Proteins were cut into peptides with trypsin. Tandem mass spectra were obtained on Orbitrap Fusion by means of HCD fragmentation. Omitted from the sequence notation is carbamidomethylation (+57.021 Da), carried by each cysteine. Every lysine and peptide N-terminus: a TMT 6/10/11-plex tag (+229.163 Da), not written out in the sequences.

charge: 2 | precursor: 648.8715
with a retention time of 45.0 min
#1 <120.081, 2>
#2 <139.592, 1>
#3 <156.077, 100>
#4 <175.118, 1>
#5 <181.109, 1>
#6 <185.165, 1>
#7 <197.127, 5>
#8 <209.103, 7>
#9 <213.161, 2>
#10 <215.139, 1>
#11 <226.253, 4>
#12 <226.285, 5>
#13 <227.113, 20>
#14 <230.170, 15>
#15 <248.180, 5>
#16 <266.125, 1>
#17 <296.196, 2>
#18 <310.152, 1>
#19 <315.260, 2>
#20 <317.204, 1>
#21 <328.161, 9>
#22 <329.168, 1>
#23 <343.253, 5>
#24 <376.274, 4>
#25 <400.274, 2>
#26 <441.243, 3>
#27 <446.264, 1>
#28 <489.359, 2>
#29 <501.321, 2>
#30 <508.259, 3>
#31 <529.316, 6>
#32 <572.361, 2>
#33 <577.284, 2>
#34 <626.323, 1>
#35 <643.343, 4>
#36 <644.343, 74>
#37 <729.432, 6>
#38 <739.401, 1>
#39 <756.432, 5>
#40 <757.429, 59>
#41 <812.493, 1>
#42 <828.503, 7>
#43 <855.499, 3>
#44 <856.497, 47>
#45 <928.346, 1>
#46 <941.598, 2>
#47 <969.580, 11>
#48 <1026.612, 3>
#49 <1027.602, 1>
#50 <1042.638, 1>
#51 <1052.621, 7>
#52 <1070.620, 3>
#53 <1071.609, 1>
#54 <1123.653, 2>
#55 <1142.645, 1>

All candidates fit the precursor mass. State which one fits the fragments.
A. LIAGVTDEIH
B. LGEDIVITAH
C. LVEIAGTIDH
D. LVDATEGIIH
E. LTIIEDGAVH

Option B. Matched b and y ions by option: 2 for A, 12 for B, 3 for C, 3 for D and 2 for E.

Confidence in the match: 99%
Ions assigned:
156.077,y1
644.343,b4
757.429,b5
856.497,b6
227.113,y2
230.170,tag ion
969.580,b7
328.161,y3
209.103,y2-H2O
828.503,a6
1052.621,b8-H2O
729.432,a5
529.316,b3
343.253,b1
197.127,IT-H2O internal
1070.620,b8
441.243,y4
315.260,a1
501.321,a3
1123.653,b9-H2O
400.274,b2
213.161,IV internal
310.152,y3-H2O
185.165,IV-CO internal
215.139,IT internal
1042.638,a8